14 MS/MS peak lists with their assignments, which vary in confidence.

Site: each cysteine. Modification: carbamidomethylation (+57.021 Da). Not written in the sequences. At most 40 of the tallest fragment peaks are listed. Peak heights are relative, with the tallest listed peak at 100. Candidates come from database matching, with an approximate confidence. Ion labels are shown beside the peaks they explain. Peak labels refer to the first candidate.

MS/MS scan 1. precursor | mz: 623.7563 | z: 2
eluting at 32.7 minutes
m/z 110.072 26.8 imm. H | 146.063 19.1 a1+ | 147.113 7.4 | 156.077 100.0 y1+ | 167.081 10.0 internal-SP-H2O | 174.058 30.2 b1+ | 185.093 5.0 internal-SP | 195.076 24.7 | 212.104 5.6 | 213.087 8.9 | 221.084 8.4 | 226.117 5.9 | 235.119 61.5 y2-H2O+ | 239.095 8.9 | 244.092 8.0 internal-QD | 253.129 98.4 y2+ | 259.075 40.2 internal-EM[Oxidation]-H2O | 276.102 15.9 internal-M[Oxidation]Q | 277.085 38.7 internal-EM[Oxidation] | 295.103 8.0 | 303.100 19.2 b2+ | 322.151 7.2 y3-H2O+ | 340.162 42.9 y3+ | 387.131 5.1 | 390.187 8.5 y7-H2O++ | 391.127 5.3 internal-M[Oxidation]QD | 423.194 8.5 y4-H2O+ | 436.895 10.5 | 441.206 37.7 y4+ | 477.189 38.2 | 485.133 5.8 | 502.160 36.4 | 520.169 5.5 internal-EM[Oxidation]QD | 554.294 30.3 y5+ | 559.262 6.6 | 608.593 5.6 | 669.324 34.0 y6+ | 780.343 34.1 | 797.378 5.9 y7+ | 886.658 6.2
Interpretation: [Acetyl]-MEM[Oxidation]QDLTSPH (99%)
Theoretical neutral mass: 1245.5006 Da

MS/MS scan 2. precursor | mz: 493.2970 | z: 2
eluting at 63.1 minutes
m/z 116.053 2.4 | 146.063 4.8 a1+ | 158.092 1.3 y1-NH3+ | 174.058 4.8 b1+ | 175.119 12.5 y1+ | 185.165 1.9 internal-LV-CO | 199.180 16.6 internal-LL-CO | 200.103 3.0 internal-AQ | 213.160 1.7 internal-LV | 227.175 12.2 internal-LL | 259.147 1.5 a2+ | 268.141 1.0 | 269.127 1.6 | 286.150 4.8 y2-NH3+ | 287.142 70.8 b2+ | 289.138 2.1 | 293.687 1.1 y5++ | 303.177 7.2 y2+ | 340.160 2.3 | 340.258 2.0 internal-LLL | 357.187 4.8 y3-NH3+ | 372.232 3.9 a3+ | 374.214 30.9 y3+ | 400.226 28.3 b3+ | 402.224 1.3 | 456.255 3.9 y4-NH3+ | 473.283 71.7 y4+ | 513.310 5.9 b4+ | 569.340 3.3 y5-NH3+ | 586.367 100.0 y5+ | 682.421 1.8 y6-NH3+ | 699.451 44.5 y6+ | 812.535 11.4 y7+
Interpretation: [Acetyl]-MLLLVAQR (99%)
Theoretical neutral mass: 984.5790 Da

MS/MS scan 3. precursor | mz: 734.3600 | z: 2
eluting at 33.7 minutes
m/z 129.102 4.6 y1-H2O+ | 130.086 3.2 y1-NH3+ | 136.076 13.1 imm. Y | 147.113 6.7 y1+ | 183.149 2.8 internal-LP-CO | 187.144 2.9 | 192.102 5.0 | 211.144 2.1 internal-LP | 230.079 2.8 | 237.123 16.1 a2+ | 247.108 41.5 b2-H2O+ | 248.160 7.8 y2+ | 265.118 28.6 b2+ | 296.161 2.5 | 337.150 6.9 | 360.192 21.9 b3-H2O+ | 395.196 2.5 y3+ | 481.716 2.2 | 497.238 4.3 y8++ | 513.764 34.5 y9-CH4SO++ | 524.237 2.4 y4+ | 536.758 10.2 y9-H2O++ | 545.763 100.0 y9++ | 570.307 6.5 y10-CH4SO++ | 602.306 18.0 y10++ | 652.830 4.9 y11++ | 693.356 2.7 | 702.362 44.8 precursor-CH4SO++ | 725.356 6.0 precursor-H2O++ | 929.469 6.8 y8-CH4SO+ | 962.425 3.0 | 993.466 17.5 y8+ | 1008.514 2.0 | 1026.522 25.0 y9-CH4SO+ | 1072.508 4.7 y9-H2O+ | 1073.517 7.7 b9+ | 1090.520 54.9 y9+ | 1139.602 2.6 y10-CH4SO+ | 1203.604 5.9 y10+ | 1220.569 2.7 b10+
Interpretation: YTLPPSREEM[Oxidation]TK (99%)
Theoretical neutral mass: 1466.7075 Da

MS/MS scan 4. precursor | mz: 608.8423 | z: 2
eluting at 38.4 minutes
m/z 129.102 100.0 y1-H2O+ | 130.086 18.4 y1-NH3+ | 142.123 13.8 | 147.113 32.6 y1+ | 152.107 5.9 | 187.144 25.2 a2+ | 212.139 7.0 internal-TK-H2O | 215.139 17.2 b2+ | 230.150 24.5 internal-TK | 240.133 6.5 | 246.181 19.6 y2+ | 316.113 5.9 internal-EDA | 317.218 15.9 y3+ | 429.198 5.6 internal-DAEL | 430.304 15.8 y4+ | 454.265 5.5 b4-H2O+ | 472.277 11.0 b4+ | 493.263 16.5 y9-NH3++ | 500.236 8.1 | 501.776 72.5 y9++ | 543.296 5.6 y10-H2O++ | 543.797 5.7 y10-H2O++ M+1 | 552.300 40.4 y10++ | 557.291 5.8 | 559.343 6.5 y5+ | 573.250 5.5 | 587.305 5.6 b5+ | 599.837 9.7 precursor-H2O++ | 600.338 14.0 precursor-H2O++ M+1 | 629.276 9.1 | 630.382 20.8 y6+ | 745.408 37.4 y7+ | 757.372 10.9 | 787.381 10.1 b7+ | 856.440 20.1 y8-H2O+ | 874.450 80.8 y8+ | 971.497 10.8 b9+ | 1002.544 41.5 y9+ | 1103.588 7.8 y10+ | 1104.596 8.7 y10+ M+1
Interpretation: LTKEDAELAVK (99%)
Theoretical neutral mass: 1215.6711 Da

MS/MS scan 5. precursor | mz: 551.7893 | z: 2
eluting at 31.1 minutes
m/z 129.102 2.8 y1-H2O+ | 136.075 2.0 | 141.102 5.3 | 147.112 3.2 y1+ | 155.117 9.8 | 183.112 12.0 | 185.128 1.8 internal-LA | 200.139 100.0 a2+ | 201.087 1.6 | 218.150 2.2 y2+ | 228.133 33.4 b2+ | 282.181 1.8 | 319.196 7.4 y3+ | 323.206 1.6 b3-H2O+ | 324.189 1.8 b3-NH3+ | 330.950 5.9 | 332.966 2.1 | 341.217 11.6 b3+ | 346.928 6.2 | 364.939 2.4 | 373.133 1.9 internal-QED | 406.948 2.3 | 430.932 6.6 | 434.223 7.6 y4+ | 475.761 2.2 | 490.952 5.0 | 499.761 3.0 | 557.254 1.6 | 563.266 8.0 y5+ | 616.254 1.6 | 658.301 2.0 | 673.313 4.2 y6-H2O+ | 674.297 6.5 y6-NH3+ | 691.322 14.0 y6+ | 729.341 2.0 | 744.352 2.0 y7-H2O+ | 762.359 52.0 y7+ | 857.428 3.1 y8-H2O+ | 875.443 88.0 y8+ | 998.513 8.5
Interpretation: NILAQEDTAK (99%)
Theoretical neutral mass: 1101.5666 Da

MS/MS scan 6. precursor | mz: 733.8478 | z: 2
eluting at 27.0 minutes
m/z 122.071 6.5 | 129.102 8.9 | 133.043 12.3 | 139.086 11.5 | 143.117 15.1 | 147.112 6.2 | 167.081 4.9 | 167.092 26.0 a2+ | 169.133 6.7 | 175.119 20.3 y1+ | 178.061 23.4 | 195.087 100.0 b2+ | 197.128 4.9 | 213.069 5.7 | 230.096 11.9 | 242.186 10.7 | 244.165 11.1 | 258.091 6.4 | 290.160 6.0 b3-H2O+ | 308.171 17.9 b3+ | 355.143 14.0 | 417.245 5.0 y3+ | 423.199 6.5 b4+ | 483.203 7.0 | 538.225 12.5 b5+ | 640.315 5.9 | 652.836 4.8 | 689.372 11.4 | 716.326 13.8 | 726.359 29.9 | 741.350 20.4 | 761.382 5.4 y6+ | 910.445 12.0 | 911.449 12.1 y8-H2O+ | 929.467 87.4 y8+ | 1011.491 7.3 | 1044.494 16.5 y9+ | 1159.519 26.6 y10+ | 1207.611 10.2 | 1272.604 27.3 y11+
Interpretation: GHLDDPASQEIER (99%)
Theoretical neutral mass: 1465.6797 Da

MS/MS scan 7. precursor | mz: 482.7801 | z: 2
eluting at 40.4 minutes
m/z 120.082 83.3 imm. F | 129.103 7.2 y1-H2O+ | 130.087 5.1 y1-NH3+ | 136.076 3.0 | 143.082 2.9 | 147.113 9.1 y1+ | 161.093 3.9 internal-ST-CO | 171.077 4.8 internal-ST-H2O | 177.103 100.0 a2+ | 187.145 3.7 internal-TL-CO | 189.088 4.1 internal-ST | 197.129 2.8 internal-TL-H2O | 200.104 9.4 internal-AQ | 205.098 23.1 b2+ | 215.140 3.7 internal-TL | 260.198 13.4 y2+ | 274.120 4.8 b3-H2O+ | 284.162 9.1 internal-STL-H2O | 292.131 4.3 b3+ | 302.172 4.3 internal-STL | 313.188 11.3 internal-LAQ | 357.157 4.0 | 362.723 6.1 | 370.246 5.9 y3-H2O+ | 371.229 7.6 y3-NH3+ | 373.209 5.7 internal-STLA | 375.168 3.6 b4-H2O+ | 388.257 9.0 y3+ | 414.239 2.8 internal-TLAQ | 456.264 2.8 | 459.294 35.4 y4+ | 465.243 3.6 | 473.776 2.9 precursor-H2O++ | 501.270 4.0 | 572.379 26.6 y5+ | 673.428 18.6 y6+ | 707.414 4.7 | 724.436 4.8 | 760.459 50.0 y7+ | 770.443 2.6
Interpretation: GFSTLAQLK (99%)
Theoretical neutral mass: 963.5389 Da

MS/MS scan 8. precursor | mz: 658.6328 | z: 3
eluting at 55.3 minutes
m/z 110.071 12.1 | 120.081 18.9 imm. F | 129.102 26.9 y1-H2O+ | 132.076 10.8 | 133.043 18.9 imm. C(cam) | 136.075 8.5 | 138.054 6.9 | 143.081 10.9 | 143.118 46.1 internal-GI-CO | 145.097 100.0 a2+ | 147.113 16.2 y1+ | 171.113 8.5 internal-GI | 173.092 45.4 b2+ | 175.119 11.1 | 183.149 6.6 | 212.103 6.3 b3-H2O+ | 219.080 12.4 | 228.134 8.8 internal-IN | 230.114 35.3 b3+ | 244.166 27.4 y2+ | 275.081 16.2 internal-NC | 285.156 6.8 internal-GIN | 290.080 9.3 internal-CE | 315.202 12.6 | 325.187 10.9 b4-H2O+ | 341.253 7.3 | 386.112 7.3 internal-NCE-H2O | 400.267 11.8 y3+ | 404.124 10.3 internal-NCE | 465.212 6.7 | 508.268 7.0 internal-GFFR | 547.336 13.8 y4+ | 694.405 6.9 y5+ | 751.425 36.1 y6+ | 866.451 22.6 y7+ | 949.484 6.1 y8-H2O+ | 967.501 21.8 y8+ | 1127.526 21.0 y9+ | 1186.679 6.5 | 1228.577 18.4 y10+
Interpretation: TAGINCETCTDGFFRPK (99%)
Theoretical neutral mass: 1972.8771 Da

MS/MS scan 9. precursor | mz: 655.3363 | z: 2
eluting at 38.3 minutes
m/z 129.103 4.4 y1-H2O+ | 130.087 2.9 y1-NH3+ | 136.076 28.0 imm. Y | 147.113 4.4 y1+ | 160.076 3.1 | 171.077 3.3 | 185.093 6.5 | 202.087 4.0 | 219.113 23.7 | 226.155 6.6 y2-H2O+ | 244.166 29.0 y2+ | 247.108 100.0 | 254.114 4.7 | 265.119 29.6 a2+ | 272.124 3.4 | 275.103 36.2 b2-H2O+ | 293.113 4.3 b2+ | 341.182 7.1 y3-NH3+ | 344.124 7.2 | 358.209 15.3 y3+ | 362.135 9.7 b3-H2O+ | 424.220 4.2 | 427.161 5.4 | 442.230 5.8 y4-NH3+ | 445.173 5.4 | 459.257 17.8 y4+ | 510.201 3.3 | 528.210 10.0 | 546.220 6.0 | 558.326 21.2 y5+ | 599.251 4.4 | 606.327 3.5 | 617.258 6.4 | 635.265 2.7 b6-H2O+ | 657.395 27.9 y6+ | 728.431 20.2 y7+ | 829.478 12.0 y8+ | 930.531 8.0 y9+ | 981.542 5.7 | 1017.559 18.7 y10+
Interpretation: [Acetyl]-SYSTTAVVTNPK (99%)
Theoretical neutral mass: 1308.6561 Da

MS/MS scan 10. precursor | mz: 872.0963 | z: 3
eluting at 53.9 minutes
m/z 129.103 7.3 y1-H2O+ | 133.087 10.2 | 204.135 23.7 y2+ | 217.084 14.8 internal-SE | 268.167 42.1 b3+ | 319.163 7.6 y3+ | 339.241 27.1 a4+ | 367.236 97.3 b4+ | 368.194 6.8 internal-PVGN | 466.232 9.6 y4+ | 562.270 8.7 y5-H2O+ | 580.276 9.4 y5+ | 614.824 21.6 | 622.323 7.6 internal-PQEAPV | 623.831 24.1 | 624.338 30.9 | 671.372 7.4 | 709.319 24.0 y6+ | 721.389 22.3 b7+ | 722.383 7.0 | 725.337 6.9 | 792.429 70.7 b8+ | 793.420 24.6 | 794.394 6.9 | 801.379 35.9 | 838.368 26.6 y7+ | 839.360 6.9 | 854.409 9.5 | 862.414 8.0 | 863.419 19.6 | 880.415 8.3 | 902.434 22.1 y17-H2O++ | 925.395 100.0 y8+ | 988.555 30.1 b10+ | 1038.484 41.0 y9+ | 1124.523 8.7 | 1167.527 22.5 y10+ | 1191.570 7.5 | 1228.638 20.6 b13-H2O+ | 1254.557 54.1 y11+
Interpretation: PGIVPQEAPVGNSLSELSEENFDGK selected as M+1 (90%)
Theoretical neutral mass: 2612.2606 Da

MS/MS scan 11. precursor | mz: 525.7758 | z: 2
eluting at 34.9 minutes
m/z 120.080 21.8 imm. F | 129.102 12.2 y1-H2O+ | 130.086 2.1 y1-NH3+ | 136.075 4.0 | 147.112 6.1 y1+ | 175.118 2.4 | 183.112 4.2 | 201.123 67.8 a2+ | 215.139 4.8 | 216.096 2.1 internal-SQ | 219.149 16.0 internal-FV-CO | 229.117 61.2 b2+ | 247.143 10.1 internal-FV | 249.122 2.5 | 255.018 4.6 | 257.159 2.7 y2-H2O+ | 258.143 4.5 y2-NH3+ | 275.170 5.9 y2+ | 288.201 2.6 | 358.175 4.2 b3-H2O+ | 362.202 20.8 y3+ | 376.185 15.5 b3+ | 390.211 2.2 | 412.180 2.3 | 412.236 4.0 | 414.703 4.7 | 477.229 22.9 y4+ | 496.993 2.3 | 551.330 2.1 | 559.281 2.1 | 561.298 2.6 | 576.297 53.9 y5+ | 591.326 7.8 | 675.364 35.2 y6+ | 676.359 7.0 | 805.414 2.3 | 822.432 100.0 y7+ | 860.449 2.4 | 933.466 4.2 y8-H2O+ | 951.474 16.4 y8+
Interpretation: VEFVVDSQK (99%)
Theoretical neutral mass: 1049.5393 Da

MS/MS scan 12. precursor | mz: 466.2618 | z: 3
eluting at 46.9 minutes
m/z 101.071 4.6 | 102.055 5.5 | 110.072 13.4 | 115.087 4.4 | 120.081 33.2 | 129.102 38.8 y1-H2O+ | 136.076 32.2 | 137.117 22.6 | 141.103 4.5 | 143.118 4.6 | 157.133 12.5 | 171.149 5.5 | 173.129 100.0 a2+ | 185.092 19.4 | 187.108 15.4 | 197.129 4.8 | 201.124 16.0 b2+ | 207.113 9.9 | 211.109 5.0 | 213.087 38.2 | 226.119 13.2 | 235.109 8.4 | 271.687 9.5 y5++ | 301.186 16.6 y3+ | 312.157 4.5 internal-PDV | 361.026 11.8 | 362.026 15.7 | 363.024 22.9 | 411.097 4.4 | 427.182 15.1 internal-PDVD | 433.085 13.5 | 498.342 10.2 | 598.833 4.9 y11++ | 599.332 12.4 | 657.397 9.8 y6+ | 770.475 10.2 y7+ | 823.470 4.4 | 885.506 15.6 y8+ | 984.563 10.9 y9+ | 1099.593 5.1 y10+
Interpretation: SIPDVDLDLKGPK (50%); or SLPDVDLDLKGPK (50%)
I/L variants: identical fragment masses.

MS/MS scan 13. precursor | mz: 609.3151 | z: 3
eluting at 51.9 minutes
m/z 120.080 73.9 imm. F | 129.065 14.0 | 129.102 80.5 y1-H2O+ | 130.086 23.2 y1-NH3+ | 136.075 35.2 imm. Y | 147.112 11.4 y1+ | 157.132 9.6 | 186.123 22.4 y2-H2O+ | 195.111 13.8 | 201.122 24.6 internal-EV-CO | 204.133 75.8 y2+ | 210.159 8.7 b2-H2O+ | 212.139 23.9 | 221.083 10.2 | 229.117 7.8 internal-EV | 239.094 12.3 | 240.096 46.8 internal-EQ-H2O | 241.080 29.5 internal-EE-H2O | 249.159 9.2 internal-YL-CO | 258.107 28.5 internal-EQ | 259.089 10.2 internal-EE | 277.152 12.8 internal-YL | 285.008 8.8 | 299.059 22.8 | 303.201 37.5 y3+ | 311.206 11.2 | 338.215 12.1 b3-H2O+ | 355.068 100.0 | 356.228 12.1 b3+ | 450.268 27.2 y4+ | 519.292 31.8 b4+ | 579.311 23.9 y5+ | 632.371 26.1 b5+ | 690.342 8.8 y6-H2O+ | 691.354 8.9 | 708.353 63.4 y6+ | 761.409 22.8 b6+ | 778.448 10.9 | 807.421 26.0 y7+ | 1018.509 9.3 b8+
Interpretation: KVQYLEQEVEEFVGK selected as M+1 (90%)
Theoretical neutral mass: 1823.9305 Da

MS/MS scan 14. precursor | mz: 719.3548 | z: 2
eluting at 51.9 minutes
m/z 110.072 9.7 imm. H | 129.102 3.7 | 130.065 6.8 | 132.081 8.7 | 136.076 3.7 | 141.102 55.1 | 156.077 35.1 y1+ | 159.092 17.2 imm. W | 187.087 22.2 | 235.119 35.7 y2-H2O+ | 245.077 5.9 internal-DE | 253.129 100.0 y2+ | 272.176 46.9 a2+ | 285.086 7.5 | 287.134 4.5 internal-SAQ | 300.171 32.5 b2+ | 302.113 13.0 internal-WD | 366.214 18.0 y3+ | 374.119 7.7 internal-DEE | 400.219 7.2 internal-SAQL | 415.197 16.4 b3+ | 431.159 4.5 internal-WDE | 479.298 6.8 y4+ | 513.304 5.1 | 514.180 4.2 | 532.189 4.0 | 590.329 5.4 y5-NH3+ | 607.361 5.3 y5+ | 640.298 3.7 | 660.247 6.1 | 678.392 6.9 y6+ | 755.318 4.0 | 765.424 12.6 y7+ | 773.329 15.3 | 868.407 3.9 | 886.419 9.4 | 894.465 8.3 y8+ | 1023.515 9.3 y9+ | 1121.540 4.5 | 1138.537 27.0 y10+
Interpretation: LWDEESAQLLPH (99%)
Theoretical neutral mass: 1436.6936 Da

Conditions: The material is from Homo sapiens. Ions fragmented via HCD.